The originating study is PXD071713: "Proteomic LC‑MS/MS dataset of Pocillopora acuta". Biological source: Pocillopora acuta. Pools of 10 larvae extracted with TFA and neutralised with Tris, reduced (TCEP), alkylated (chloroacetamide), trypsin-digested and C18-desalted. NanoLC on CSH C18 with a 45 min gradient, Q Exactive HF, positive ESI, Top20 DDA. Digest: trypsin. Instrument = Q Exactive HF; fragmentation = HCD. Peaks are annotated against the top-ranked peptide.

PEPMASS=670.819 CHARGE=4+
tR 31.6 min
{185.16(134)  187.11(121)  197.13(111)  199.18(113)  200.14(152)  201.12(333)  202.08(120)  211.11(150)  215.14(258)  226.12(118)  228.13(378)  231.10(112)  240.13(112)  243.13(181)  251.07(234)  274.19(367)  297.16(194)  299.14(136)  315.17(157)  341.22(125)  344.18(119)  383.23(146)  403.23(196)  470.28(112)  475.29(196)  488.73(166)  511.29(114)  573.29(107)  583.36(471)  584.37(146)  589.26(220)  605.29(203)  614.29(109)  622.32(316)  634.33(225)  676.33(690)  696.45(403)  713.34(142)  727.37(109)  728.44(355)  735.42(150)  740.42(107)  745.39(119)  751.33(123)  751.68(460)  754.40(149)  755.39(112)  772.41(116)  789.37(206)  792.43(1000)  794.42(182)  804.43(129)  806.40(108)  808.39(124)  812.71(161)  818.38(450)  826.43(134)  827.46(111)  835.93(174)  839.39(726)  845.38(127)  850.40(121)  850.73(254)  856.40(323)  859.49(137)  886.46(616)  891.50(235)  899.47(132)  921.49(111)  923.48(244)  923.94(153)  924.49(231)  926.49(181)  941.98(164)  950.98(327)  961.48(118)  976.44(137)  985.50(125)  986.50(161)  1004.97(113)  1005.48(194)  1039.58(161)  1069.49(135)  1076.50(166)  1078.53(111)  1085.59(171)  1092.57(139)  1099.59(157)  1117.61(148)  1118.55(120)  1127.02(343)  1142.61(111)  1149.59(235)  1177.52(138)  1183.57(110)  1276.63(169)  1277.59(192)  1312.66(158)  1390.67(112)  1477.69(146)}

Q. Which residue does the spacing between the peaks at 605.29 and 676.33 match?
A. The two peaks differ by 71.04; this matches alanine (A), residue mass 71.04.

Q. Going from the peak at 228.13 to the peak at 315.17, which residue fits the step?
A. Difference 87.04, in line with serine (S) (residue mass 87.03).

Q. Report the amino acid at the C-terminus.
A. Arginine, i.e. R.

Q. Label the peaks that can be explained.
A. 274.19 y2, 403.23 y3, 605.29 y5, 676.33 y6, 839.39 y7, 976.44 y8, 488.73 y8++, 1177.52 y10, 589.26 y10++, 1004.97 y17++, 1069.49 y18++, 713.34 y18+++, 1127.02 y19++, 751.68 y19+++, 789.37 y20+++, 818.38 y21+++, 856.40 y22+++, 228.13 b2, 315.17 b3, 211.11 b2-NH3, 297.16 b3-H2O, 200.14 a2, 1005.48 y17++ iso1

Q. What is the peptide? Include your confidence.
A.
* INSIDEYANRLVDSNHYASDEVR [0.99]

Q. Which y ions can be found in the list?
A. y2, y3, y5, y6, y7, y8, y10, y17, y18, y19, y20, y21 and y22.

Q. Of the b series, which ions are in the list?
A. b2 and b3.

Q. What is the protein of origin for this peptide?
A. SH3 domain-containing protein (pdam_00010730, A0A3M6UK04, Pocillopora damicornis), residues 526 to 548; the same sequence is also encoded elsewhere (other genes: 1).

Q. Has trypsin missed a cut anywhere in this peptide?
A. 1, on the C-terminal side of R10.